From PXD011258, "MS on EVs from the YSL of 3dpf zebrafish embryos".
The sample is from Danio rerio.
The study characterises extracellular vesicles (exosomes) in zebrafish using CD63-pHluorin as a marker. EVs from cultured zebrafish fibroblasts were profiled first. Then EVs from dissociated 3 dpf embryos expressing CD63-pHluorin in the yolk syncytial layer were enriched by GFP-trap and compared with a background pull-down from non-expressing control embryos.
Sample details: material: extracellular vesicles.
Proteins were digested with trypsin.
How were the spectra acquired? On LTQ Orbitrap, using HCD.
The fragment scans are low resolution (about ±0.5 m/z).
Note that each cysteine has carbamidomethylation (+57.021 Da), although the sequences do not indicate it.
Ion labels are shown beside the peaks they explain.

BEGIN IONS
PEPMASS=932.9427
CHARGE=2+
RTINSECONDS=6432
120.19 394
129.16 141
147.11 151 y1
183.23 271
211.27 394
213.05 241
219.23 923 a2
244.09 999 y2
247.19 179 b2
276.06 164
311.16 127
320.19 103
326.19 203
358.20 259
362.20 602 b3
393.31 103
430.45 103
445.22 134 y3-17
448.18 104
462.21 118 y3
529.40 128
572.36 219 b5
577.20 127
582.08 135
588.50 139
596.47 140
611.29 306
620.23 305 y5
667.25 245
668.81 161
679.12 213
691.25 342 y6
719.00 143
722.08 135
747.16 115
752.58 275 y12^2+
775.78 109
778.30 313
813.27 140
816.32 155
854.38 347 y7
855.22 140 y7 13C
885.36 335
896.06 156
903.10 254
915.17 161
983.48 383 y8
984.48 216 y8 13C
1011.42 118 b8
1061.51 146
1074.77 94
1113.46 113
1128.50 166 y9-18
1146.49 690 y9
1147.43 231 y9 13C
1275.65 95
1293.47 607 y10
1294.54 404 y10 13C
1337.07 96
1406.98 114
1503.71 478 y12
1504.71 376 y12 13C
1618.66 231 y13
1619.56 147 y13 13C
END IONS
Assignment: FVDPLFYEYAGTW[+31.9898]PK
P(correct): 0.90
PTMs: dioxidation on W13; Formula: C92H121N17O25; Calculated mass: 1863.8720 Da; Mass error: -0.6 ppm; Bond coverage: 11 of 14; Precursor neutral mass: 1863.871 Da